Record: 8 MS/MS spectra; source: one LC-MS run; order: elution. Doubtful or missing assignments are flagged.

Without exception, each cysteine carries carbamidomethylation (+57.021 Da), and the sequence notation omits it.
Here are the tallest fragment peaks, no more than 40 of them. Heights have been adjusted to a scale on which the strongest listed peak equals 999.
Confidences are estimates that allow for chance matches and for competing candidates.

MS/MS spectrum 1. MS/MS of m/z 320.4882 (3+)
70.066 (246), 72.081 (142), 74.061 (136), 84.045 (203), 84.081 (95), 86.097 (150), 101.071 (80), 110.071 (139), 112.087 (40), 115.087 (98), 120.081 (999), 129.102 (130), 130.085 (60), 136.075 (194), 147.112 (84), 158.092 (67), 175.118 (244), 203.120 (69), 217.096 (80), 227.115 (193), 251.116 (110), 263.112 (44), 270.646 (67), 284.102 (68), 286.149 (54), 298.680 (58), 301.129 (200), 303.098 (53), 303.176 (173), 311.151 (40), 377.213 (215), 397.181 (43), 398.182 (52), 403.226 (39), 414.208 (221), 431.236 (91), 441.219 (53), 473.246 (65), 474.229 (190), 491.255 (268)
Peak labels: 70.066 = immonium P | 84.045 = immonium Q-NH3 | 101.071 = immonium Q | 110.071 = immonium H | 112.087 = immonium R-NH3 | 136.075 = immonium Y | 158.092 = y1-NH3+ | 175.118 = y1+ | 286.149 = y2-NH3+ | 301.129 = b2+ | 303.176 = y2+ | 398.182 = b3+ | 414.208 = y3-NH3+ | 431.236 = y3+
First choice: YHPMQQR - 0.85
Mods: none | Formula: C41H62N14O11S | Cleavages seen: 5 of 6 | Stretches of unproven order: Y1-H2

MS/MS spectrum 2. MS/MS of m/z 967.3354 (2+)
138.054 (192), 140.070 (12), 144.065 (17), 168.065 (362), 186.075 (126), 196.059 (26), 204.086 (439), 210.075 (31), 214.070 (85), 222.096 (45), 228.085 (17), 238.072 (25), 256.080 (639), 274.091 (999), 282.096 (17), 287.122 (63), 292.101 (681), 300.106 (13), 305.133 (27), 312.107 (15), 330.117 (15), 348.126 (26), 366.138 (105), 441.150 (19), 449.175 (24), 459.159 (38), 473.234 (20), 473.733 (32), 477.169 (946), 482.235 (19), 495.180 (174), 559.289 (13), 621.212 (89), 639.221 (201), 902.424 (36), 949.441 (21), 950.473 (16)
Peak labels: nothing assigned
First choice: none found

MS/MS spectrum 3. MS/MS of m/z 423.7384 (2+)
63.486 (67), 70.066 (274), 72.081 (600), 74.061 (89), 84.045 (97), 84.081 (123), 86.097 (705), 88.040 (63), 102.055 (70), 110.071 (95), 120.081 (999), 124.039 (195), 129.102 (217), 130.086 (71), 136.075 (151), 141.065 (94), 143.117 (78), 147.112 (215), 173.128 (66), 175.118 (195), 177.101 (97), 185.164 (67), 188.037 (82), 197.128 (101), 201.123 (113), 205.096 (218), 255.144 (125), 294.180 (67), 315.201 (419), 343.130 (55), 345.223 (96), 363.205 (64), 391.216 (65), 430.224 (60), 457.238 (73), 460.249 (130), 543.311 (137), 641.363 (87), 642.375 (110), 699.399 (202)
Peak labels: 74.061 = immonium T | 84.045 = immonium E-H2O | 86.097 = immonium L/I | 102.055 = immonium E | 173.128 = a2+ | 175.118 = y1+ | 201.123 = b2+ | 430.224 = b4+
First choice: SLTQELR - 0.20; alternatively SKVDIER - 0.10

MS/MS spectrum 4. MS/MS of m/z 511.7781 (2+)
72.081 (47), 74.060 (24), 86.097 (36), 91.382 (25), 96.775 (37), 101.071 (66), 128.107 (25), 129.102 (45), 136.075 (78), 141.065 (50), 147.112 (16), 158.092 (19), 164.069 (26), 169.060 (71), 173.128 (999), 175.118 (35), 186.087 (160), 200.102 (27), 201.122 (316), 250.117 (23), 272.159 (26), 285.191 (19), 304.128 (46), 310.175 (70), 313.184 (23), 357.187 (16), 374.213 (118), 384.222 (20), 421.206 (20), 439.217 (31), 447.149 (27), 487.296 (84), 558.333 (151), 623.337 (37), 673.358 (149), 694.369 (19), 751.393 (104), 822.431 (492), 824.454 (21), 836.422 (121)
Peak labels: 72.081 = immonium V | 74.060 = a1+ | 86.097 = immonium L/I | 129.102 = y1-H2O+ | 136.075 = immonium Y | 147.112 = y1+ | 173.128 = a2+ | 200.102 = int(AGA) | 201.122 = b2+ | 272.159 = b3+ | 310.175 = y2+ | 313.184 = int(AGAI) | 421.206 = y3-H2O+ | 439.217 = y3+ | 623.337 = y5+ | 694.369 = y6+ | 751.393 = y7+ | 822.431 = y8+
First choice: TVAGAIAEYK - 0.95
Mods: none | Formula: C46H75N11O15 | Cleavages seen: 7 of 9 | Stretches of unproven order: T1-V2, I6-A7

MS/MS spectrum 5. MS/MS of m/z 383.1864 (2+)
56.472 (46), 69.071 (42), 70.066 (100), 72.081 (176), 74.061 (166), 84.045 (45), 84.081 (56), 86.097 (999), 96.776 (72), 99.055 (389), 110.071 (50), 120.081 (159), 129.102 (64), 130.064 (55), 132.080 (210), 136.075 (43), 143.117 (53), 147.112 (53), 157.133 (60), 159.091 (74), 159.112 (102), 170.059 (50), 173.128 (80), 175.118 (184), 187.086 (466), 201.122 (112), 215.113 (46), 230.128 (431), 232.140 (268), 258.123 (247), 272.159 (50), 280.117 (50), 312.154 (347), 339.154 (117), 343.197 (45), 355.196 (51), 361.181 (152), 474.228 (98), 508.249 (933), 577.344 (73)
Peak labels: nothing assigned
First choice: not identified

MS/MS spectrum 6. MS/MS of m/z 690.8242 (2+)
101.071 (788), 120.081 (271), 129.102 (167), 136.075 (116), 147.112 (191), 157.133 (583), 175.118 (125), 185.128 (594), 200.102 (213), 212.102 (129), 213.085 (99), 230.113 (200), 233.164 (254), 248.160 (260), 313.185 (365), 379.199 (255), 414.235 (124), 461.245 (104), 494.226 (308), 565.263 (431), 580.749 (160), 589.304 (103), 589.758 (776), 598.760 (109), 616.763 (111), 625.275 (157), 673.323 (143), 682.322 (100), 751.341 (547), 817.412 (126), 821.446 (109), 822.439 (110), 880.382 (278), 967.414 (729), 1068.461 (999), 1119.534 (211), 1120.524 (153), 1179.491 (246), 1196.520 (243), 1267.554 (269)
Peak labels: nothing assigned
First choice: none found

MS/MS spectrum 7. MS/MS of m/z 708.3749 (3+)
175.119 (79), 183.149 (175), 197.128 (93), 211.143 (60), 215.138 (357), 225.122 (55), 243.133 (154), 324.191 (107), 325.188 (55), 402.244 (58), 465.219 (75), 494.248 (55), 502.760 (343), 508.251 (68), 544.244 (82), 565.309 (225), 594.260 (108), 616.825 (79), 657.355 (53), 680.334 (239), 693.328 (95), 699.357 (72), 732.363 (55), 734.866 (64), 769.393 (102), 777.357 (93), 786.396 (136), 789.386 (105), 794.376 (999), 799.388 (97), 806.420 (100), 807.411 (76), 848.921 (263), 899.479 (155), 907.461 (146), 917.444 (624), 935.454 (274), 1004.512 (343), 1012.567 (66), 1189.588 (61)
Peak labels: nothing assigned
First choice: unassigned

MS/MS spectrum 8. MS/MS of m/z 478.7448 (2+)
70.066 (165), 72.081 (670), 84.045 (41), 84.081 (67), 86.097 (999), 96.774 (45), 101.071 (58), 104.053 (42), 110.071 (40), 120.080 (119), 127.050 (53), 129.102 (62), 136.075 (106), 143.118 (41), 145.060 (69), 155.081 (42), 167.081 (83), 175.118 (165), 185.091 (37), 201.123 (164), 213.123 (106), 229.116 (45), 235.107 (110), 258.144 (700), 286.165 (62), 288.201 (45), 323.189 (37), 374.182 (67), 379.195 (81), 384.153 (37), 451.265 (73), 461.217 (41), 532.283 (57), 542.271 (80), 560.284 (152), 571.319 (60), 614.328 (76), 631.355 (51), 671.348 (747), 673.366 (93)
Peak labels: nothing assigned
First choice: unidentified

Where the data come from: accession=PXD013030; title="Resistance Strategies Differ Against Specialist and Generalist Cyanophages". Experimental condition: organism: Synechococcus; treatment: cyanophage infection. Peptides were generated by digestion with trypsin. Fragment spectra were generated by HCD and measured on Q Exactive.